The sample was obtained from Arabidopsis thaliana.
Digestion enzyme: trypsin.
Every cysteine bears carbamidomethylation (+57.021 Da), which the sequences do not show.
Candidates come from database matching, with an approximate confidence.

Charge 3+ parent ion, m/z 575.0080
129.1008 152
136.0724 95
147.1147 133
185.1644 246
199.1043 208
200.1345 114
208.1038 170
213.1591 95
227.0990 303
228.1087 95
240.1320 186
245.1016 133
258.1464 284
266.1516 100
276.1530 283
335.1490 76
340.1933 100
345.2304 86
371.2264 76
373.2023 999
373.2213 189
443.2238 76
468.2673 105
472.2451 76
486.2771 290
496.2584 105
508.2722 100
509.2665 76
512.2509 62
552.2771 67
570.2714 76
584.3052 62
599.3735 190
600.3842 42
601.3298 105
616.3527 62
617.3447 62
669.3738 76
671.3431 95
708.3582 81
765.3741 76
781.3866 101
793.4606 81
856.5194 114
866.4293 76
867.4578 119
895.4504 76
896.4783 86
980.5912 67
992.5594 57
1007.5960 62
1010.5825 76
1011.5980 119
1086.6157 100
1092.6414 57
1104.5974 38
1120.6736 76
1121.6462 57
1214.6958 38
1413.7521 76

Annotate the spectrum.
373.2023 = y3, 258.1464 = y2-H2O, 276.1530 = y2, 185.1644 = a2, 599.3735 = y5, 129.1008 = y1-H2O, 147.1147 = y1, 856.5194 = y8, 1086.6157 = y10, 213.1591 = b2, 371.2264 = int SGIL, 1214.6958 = y11

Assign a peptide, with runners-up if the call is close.
#1 VIQPAKTESGILLPEK - high

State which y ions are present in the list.
y1, y2, y3, y5, y8, y10 and y11.

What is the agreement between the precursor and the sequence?
Calculated m/z: 575.0049; error: +5.5 ppm.